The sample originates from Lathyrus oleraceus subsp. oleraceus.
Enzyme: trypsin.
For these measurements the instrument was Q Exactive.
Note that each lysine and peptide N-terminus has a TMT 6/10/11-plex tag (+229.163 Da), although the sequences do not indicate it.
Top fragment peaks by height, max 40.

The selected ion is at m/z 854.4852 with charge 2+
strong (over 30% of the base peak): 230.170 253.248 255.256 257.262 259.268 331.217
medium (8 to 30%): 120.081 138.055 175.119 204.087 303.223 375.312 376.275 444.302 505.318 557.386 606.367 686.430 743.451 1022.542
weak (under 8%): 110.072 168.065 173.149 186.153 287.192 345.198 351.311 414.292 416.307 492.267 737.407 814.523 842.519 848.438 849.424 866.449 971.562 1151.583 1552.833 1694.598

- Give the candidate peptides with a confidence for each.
  1. TLLEGVEMTEK, 99%

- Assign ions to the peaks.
  230.170 cleaved tag
303.223 a1
331.217 b1
376.275 y1
416.307 a2
444.302 b2
505.318 y2
557.386 b3
606.367 y3
686.430 b4
737.407 y4
743.451 b5
814.523 a6
842.519 b6
848.438 y5-H2O
849.424 y5-NH3
866.449 y5
971.562 b7
1022.542 y7
1151.583 y8

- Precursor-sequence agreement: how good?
  m/z (calc) = 854.4838; error = +1.7 ppm.

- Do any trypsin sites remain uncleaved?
  Zero.

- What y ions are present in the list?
  y1, y2, y3, y4, y5, y7 and y8.

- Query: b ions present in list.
  b1, b2, b3, b4, b5, b6 and b7.